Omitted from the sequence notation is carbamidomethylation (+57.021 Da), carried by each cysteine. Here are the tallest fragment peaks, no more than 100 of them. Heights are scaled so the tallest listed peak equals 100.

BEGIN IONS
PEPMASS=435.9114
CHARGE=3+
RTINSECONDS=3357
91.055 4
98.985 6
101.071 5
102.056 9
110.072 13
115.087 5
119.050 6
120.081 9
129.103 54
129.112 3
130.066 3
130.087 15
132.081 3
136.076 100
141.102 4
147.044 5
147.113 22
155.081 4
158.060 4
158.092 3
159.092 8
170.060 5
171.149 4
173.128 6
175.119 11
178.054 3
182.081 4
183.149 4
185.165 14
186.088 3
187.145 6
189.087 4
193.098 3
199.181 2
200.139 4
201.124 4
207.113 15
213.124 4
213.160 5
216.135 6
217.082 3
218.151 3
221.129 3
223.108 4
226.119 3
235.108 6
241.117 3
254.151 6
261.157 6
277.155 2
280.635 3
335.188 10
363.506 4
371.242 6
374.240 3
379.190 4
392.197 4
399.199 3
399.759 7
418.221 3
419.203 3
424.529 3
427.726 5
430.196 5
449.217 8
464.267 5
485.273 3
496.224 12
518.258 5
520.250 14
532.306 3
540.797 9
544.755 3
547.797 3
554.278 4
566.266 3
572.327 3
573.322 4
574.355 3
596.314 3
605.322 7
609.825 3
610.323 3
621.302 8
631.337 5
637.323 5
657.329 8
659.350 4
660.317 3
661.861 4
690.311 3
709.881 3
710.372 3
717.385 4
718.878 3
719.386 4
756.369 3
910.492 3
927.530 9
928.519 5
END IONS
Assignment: YSKPLSQQINK, confident
PTMs: none | Calculated mass: 1304.7089 Da | Precursor error: +2.7 ppm | Explained intensity: 36% | Bonds covered: 5 of 10 | Residues whose order the peaks leave open: Y1-K3, P4-L5, S6-Q8
Assignments:
- y1, 147.113
- y2, 261.157
- y3, 374.240
- y6, 717.385
- y8, 927.530
- y8^2, 464.267
- y1-H2O, 129.103
- y1-NH3, 130.087
- y4-NH3, 485.273
- y8-NH3, 910.492
- b6-NH3, 659.350
- a2, 223.108
- Q immonium, 101.071
- Y immonium, 136.076

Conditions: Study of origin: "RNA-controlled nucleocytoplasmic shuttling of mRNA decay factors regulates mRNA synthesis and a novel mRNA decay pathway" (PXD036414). The biological source of the sample is Saccharomyces cerevisiae. Conditions of this sample: treatment: anti-FLAG pull-down (bait Xrn1-FLAG); extract: SDS-PAGE in-gel tryptic digest. Proteolysis was carried out with trypsin. How were the spectra acquired? On Q Exactive, using HCD.